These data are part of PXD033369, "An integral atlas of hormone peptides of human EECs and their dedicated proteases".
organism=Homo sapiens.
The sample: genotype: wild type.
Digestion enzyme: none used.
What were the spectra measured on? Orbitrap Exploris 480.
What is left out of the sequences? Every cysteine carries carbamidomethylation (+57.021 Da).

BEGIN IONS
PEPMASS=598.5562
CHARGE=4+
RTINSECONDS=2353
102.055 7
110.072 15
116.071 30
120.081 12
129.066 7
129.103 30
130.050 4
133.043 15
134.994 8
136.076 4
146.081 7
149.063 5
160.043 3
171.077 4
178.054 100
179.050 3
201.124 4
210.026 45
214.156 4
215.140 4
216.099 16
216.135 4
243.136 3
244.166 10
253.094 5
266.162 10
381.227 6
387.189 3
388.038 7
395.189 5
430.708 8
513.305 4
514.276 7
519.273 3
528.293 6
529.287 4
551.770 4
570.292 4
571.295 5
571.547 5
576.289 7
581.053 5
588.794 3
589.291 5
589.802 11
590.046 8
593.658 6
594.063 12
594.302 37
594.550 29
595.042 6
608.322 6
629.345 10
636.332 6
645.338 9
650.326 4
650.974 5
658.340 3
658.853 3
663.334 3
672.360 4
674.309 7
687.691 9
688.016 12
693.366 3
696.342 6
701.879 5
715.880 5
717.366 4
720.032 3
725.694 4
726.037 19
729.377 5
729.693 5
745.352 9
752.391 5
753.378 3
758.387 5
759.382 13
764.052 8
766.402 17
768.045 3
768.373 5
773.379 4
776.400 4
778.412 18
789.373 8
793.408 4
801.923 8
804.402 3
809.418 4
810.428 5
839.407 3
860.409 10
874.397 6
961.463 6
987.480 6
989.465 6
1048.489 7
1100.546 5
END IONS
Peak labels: 116.071 [y(1)], 244.166 [y(2)], 381.227 [y(3)], 528.293 [y(4)], 629.345 [y(5)], 789.373 [y(6)], 395.189 [y(6)++], 989.465 [y(8)], 551.770 [y(9)++], 608.322 [y(10)++], 672.360 [y(11)++], 715.880 [y(12)++], 726.037 [y(18)+++], 764.052 [y(19)+++], 216.099 [b(2)], 773.379 [b(6)], 387.189 [b(6)++], 860.409 [b(7)], 430.708 [b(7)++], 961.463 [b(8)], 1048.489 [b(9)], 588.794 [b(10)++], 645.338 [b(11)++], 701.879 [b(12)++], 766.402 [b(13)++], 801.923 [b(14)++], 759.382 [b(19)+++], 636.332 [b(11)-H2O++], 693.366 [b(12)-NH3++], 793.408 [b(14)-NH3++], 594.302 [precursor-NH3++++], 514.276 [TFHK internal], 102.055 [immonium E], 110.072 [immonium H], 120.081 [immonium F], 133.043 [immonium C(cam)], 594.550 [precursor-NH3++++ M+1]
Match: TNLRQCSTSKLLEACTFHKP
Certainty: 99%
Formula: C101H167N31O32S2
Share of listed intensity explained: 42%
Cleavages seen: 16 of 19
Protein: Serotransferrin (TF, Q29443)
Residues: 685-704
Taxon: Bos taurus
Neutral mass: 2390.196 Da